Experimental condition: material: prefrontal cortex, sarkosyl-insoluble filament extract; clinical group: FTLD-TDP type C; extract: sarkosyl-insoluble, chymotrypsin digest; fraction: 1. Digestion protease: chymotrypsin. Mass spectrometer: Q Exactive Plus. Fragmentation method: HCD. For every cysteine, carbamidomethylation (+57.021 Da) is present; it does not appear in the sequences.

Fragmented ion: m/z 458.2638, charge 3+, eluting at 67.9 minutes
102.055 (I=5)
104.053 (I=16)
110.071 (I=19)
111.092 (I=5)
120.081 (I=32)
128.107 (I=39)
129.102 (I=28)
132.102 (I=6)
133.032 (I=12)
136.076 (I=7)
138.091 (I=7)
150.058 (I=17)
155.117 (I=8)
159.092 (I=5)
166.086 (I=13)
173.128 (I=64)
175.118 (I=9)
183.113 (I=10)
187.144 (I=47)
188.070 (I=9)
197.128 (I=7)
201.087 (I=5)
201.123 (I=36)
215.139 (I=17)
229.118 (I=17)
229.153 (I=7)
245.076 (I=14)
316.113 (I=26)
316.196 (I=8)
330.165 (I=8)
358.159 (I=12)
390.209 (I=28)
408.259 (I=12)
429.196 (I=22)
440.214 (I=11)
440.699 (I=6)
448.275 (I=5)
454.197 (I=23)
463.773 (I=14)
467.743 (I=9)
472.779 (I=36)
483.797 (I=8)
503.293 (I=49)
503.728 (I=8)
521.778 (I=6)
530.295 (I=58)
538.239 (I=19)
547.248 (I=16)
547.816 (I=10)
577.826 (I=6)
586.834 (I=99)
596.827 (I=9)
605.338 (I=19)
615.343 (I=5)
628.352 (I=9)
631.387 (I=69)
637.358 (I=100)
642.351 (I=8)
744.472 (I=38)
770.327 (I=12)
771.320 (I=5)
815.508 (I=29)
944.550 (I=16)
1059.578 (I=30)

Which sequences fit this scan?
  VTLDEAIKITNR	99%

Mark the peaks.
102.055: E immonium | 173.128: a2 | 175.118: y1 | 183.113: b2-H2O | 187.144: int(TL-CO) | 197.128: int(TL-H2O) | 201.087: int(EA) | 201.123: b2 | 215.139: int(TL) | 229.118: int(LD) | 245.076: int(DE) | 316.113: int(DEA) | 316.196: y5++ | 330.165: int(TLD) | 358.159: int(LDE) | 390.209: y3 | 408.259: y7++ | 429.196: int(LDEA) | 463.773: y8-H2O++ | 472.779: y8++ | 503.293: y4 | 521.778: y9-NH3++ | 530.295: y9++ | 577.826: y10-H2O++ | 586.834: y10++ | 628.352: y11-H2O++ | 631.387: y5 | 637.358: y11++ | 744.472: y6 | 815.508: y7 | 944.550: y8 | 1059.578: y9

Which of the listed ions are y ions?
y1, y3, y4, y5, y6, y7, y8, y9, y10 and y11.

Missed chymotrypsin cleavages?
1 missed, following L3.

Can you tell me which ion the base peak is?
The signal at m/z 637.358 is annotated y11++: the last 11 residues (TLDEAIKITNR), charge 2+.

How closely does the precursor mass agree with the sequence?
The calculated m/z is 458.2647, so the error is -1.9 ppm.